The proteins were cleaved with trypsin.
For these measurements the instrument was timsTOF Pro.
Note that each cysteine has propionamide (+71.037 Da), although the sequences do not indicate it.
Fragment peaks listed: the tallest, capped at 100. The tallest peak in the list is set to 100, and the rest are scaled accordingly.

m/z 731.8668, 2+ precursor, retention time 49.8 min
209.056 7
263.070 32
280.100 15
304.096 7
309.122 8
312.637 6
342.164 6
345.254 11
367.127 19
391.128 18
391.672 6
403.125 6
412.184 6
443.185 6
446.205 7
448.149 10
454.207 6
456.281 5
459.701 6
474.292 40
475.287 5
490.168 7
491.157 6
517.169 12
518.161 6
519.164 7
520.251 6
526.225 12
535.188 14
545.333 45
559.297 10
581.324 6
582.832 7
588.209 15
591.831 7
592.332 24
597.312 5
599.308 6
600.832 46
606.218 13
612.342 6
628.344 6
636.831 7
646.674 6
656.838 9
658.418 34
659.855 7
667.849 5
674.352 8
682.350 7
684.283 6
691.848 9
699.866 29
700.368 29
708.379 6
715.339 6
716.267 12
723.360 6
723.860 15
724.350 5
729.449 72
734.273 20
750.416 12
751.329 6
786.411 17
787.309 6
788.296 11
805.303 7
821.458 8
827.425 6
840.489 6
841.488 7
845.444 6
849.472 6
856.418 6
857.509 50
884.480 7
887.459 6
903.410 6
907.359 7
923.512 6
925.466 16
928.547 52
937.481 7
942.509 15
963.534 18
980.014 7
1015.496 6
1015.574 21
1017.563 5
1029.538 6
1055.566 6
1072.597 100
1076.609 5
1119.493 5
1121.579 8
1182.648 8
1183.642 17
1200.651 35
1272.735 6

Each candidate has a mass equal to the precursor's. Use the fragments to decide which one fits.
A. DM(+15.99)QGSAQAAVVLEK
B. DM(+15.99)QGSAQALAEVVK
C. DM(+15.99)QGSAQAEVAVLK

B, i.e. DM(+15.99)QGSAQALAEVVK.

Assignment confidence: very high
Fragment matches: 1072.597 y11+, 729.449 y7+, 928.547 y9+, 857.509 y8+, 600.832 y12++, 545.333 y5+, 474.292 y4+, 1200.651 y12+, 658.418 y6+, 263.070 b2+, 700.368 precursor-CH4SO++ isotope, 699.866 precursor-CH4SO++, 1015.574 y10+, 734.273 b7+, 391.128 b3+, 1183.642 y12-NH3+, 588.209 b6-H2O+, 535.188 b5+, 606.218 b6+, 517.169 b5-H2O+, 716.267 b7-H2O+, 788.296 b8-NH3+, 345.254 y3+, 448.149 b4+, 1182.648 y12-H2O+, 674.352 y13++, 591.831 y12-H2O++, 787.309 b8-H2O+, 518.161 b5-NH3+, 723.360 precursor-NH3++, 1055.566 y11-NH3+, 840.489 y8-NH3+, 456.281 y4-H2O+